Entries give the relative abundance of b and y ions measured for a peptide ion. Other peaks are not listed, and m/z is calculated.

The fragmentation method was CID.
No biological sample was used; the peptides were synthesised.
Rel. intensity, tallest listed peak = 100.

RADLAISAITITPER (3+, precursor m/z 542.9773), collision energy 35
175.119  1 <y1>,
308.177  1 <y5^2>,
320.692  2 <b6^2>,
358.701  8 <y6^2>,
364.208  4 <b7^2>,
399.727  18 <b8^2>,
401.214  58 <y3>,
415.243  9 <y7^2>,
450.761  2 <y8^2>,
456.257  71 <b4>,
494.277  3 <y9^2>,
502.262  100 <y4>,
506.793  68 <b10^2>,
527.294  5 <b5>,
563.335  30 <b11^2>,
613.859  97 <b12^2>,
615.346  60 <y5>,
640.378  9 <b6>,
642.880  2 <y12^2>,
716.394  58 <y6>,
726.906  1 <b14^2>,
727.410  6 <b7>,
798.447  30 <b8>,
829.478  10 <y7>,
911.531  10 <b9>,
987.547  2 <y9>,
1012.579  3 <b10>

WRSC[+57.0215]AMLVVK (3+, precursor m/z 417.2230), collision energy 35
147.113  10 <y1>,
173.128  4 <y3^2>,
215.614  6 <b3^2>,
229.670  15 <y4^2>,
246.181  15 <y2>,
295.629  31 <b4^2>,
331.147  60 <b5^2>,
343.188  12 <b2>,
345.250  46 <y3>,
396.668  50 <b6^2>,
410.725  8 <y7^2>,
430.220  10 <b3>,
453.210  25 <b7^2>,
454.241  23 <y8^2>,
458.334  100 <y4>,
502.744  10 <b8^2>,
532.291  42 <y9^2>,
552.278  19 <b9^2>,
589.374  62 <y5>,
590.250  29 <b4>,
660.411  17 <y6>,
661.287  38 <b5>,
792.328  10 <b6>

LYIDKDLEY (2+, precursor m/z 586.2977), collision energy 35
182.081  13 <y1>,
277.155  39 <b2>,
311.124  3 <y2>,
390.239  6 <b3>,
448.224  3 <y7^2>,
495.761  8 <b8^2>,
505.266  4 <b4>,
529.756  2 <y8^2>,
633.361  2 <b5>,
667.330  5 <y5>,
748.388  3 <b6>,
782.357  31 <y6>,
861.472  16 <b7>,
895.441  100 <y7>,
990.514  71 <b8>,
1058.504  4 <y8>

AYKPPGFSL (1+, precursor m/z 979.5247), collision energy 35
460.255  2 <b4>,
520.277  5 <y5>,
614.330  2 <b6>,
617.329  100 <y6>,
745.424  10 <y7>,
761.398  5 <b7>,
848.430  3 <b8>

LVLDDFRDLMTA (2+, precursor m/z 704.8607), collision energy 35
213.160  5 <b2>,
322.143  11 <y3>,
326.244  5 <b3>,
427.215  2 <y7^2>,
435.227  2 <y4>,
441.271  6 <b4>,
484.729  1 <y8^2>,
487.751  2 <b8^2>,
542.242  2 <y9^2>,
544.293  13 <b9^2>,
550.254  3 <y5>,
556.298  7 <b5>,
598.784  35 <y10^2>,
609.813  39 <b10^2>,
648.319  14 <y11^2>,
660.337  84 <b11^2>,
853.424  9 <y7>,
859.467  10 <b7>,
968.451  9 <y8>,
974.494  8 <b8>,
1083.478  17 <y9>,
1087.578  48 <b9>,
1196.562  36 <y10>,
1218.619  100 <b10>,
1295.630  1 <y11>